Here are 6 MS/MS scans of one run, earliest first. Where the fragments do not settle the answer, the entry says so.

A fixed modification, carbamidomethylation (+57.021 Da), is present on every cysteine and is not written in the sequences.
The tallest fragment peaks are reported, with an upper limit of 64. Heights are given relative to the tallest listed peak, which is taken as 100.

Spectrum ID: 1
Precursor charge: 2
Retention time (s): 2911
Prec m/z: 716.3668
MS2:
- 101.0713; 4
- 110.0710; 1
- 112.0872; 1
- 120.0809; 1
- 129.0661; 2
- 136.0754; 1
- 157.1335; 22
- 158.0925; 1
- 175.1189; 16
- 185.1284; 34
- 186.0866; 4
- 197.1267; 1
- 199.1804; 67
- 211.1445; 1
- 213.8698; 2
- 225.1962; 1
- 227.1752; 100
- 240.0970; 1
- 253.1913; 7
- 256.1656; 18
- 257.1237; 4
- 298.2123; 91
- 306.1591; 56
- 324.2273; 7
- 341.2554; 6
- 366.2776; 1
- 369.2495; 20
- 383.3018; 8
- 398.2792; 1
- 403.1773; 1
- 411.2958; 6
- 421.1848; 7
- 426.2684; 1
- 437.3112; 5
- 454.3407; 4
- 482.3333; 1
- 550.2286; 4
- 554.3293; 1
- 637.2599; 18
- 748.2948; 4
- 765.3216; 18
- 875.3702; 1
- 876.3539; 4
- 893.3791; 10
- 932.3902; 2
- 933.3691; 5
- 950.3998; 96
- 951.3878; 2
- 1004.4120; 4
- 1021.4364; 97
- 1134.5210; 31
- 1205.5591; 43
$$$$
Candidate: LLALAGQQSEDMR (high, 99%)
Mods: none
Monoisotopic mass: 1430.7188 Da
Precursor error: +0.2 ppm
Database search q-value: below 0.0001
Peak labels:
ion	m/z
y1	175.1189
y2	306.1591
y3	421.1848
y4	550.2286
y5	637.2599
y6	765.3216
y7	893.3791
y8	950.3998
y9	1021.4364
y10	1134.5210
y11	1205.5591
b2	227.1752
b3	298.2123
b4	411.2958
b5	482.3333
y1-NH3	158.0925
y3-H2O	403.1773
y6-NH3	748.2948
y7-H2O	875.3702
y7-NH3	876.3539
y8-H2O	932.3902
y8-NH3	933.3691
y9-NH3	1004.4120
a2	199.1804
a4	383.3018
a5	454.3407
internal-AG	129.0661
internal-LA-CO	157.1335
internal-LA	185.1284
internal-GQ	186.0866
internal-ALA	256.1656
internal-QQ	257.1237
internal-LALA	369.2495
Imm-Q	101.0713
Imm-R-NH3	112.0872

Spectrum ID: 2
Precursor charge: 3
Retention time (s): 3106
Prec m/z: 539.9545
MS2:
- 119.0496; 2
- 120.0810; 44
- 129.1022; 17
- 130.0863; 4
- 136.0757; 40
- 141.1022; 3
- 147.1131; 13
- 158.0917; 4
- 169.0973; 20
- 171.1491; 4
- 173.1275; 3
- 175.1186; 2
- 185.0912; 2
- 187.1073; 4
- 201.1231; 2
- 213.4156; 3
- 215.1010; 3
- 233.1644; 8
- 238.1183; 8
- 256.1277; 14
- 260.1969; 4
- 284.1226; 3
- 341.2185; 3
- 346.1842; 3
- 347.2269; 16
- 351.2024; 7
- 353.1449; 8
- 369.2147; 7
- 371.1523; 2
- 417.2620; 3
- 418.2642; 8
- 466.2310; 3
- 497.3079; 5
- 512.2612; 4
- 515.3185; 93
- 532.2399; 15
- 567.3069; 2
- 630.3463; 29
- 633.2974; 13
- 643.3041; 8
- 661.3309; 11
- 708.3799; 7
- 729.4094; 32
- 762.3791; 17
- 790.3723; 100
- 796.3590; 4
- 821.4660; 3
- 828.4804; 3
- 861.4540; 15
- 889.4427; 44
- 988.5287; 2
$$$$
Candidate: FLRDEEVVDPASLK (high, 99%)
Mods: none
Monoisotopic mass: 1616.8410 Da
Precursor error: +0.4 ppm
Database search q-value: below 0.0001
Peak labels:
ion	m/z
y1	147.1131
y2	260.1969
y3	347.2269
y4	418.2642
y5	515.3185
y6	630.3463
y7	729.4094
y8	828.4804
b3	417.2620
b5	661.3309
b6	790.3723
b7	889.4427
y1-H2O	129.1022
y1-NH3	130.0863
y4-NH3^2	201.1231
y5-H2O	497.3079
a2	233.1644
a6	762.3791
internal-PA-CO	141.1022
internal-PA	169.0973
internal-VD-CO	187.1073
internal-VD	215.1010
internal-PAS-H2O	238.1183
internal-PAS	256.1277
internal-DPA	284.1226
internal-PASL	369.2147
Imm-F	120.0810
Probable co-eluting peptide: LGGHFPVLYTGENGR (3+, m/z 539.61): y1 175.1186, y3 346.1842, b5 512.2612, y6 633.2974, b7 708.3799, y7 796.3590, b8 821.4660

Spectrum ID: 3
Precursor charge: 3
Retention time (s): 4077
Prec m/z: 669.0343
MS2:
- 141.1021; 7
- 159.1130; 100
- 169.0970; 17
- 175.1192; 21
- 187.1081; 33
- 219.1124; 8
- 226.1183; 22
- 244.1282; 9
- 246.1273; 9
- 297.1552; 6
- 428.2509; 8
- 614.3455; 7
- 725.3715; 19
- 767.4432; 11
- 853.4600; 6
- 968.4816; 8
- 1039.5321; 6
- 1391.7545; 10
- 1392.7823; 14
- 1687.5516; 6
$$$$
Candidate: SVADKIPALAADKFQGAFR (fairly high, 90%)
Mods: none
Monoisotopic mass: 2004.0793 Da
Precursor error: +0.9 ppm
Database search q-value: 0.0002
Peak labels:
ion	m/z
y1	175.1192
y6	725.3715
y7	853.4600
y8	968.4816
y9	1039.5321
y13	1391.7545
b2	187.1081
b6	614.3455
b2-H2O	169.0970
a2	159.1130
internal-AF	219.1124
internal-DK	244.1282
internal-ADKI	428.2509

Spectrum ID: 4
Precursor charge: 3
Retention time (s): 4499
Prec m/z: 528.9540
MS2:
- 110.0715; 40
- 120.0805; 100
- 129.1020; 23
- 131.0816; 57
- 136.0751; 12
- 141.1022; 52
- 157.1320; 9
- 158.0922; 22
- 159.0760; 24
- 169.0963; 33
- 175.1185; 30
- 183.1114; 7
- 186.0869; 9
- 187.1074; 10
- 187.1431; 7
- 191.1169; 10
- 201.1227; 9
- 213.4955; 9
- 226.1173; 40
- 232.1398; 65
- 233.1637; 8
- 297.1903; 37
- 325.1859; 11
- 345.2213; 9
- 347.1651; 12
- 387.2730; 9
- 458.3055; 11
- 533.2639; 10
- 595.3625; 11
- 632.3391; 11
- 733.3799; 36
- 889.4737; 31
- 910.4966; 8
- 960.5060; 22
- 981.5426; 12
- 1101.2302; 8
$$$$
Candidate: SANAFLADTVHIIGR (high, 99%)
Mods: none
Monoisotopic mass: 1583.8420 Da
Precursor error: -1.1 ppm
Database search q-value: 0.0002
Peak labels:
ion	m/z
y1	175.1185
y2	232.1398
y3	345.2213
y4	458.3055
y5	595.3625
y8	910.4966
y9	981.5426
b2	159.0760
y1-NH3	158.0922
a2	131.0816
internal-TV-H2O	183.1114
internal-AN	186.0869
internal-TV	201.1227
Imm-H	110.0715
Imm-F	120.0805

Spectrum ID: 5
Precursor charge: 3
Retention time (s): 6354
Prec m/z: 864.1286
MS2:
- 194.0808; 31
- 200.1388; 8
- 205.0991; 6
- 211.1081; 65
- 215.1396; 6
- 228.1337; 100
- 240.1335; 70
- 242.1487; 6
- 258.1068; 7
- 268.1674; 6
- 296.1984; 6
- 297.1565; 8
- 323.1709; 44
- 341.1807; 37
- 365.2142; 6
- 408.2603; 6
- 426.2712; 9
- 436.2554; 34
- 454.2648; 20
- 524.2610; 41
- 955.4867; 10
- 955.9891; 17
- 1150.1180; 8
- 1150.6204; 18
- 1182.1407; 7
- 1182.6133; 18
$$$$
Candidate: VQPAATLPTTLLM[+15.9949]LETVRDWYR (low, 60%)
Peak labels:
ion	m/z
y3	524.2610
y15^2	955.4867
y20^2	1182.1407
b2	228.1337
y20-CH4SO^2	1150.1180
b2-NH3	211.1081
a2	200.1388
internal-PAA	240.1335
internal-QPA	297.1565
internal-PAAT	341.1807
internal-PAATL	454.2648
y15^2 isotope	955.9891
y20-CH4SO^2 isotope	1150.6204

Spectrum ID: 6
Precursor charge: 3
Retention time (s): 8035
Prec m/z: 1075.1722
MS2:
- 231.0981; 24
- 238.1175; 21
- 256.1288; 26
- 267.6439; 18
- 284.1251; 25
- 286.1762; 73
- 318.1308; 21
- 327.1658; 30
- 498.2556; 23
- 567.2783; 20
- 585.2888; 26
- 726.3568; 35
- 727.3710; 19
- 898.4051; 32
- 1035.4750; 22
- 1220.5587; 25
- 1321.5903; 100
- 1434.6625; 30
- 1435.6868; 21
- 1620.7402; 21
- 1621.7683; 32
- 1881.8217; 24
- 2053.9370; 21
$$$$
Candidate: TLATESPASAIETAMEWITANHGDMSGYLR (fairly high, 90%)
Mods: none
Monoisotopic mass: 3222.4962 Da
Precursor error: -0.4 ppm
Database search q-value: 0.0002
Peak labels:
ion	m/z
y6	726.3568
y8	898.4051
y9	1035.4750
y11	1220.5587
y12	1321.5903
y13	1434.6625
y14	1620.7402
b3	286.1762
b5-H2O	498.2556
b6-H2O	585.2888
internal-TE	231.0981
internal-SPA-H2O	238.1175
internal-SPA	256.1288
internal-TES	318.1308
internal-PASA	327.1658

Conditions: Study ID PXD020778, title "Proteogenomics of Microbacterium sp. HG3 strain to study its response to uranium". This one is from Microbacterium sp. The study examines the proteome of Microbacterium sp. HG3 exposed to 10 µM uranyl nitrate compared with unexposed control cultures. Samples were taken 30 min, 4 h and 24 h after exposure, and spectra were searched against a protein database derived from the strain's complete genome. Recorded for this sample: strain: HG3. Enzymatic digestion was performed using trypsin. MS/MS acquired on Q Exactive HF.